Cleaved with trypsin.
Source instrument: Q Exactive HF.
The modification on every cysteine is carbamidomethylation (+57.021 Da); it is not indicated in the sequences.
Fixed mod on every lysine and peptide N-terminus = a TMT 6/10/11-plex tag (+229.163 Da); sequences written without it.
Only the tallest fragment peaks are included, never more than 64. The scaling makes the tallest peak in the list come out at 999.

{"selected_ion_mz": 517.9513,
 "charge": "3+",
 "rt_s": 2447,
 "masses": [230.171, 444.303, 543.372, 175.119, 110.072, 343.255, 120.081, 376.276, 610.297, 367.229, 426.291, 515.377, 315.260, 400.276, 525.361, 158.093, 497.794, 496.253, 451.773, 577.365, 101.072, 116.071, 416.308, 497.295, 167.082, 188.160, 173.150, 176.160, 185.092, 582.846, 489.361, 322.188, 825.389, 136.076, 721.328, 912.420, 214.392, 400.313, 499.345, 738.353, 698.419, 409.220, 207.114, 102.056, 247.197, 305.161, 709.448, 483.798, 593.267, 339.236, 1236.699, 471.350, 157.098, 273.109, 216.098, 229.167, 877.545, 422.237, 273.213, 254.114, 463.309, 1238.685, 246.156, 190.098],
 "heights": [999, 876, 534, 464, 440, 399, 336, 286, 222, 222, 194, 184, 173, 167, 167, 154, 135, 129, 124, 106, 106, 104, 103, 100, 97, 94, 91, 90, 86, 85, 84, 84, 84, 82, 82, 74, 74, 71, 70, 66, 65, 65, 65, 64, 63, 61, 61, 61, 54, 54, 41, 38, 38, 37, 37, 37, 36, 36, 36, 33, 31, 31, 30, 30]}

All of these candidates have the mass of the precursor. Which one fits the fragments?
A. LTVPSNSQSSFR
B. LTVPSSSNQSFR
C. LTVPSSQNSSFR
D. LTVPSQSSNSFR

Choice C (LTVPSSQNSSFR).

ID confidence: very high
Matched peaks:
175.119  y1
322.188  y2
409.220  y3
496.253  y4
610.297  y5
738.353  y6
825.389  y7
912.420  y8
343.255  b1
444.303  b2
543.372  b3
158.093  y1-NH3
305.161  y2-NH3
593.267  y5-NH3
721.328  y6-NH3
426.291  b2-H2O
525.361  b3-H2O
709.448  b5-H2O
315.260  a1
416.308  a2
515.377  a3
157.098  internal PS-CO
167.082  internal PS-H2O
185.092  internal PS
216.098  internal SQ
101.072  imm(Q)
120.081  imm(F)
230.171  whole tag